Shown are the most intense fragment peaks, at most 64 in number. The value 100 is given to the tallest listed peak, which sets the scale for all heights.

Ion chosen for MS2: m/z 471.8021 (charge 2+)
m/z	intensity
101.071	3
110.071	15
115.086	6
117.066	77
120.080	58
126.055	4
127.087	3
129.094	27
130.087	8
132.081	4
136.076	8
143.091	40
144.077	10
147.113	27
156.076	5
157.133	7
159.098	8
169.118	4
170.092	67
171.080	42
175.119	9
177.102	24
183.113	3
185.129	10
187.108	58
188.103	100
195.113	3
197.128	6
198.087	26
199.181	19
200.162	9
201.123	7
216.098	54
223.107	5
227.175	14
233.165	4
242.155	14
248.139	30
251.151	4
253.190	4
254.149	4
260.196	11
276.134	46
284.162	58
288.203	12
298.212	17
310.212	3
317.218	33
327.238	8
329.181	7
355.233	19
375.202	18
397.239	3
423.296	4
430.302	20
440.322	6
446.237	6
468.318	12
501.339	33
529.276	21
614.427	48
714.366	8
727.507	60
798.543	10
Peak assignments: y1 (147.113), y2 (260.196), y3 (317.218), y4 (430.302), y5 (501.339), y6 (614.427), y7 (727.507), y8 (798.543), b2 (216.098), b3 (329.181), y1-NH3 (130.087), b2-H2O (198.087), a1 (117.066), a2 (188.103), internal ALL (298.212), internal LALG (355.233)
Best hit: [Carbamidomethyl]-SALLALGLK
How sure: good, 85%
Other possibilities: none of these (speculative, 15%)
Chemical formula: C43H79N11O12; Calculated mass: 941.5910 Da; Bond coverage: 8 of 8; From protein: Splicing factor 3A subunit 3 (SF3A3, Q12874); Protein positions: 265-273; Taxon: Homo sapiens; Precursor neutral mass: 941.590 Da; Order not fixed by the main ion series: none

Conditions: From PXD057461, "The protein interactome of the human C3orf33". The biological source of the sample is Homo sapiens. Peptides were generated by digestion with trypsin. Measured on Q Exactive.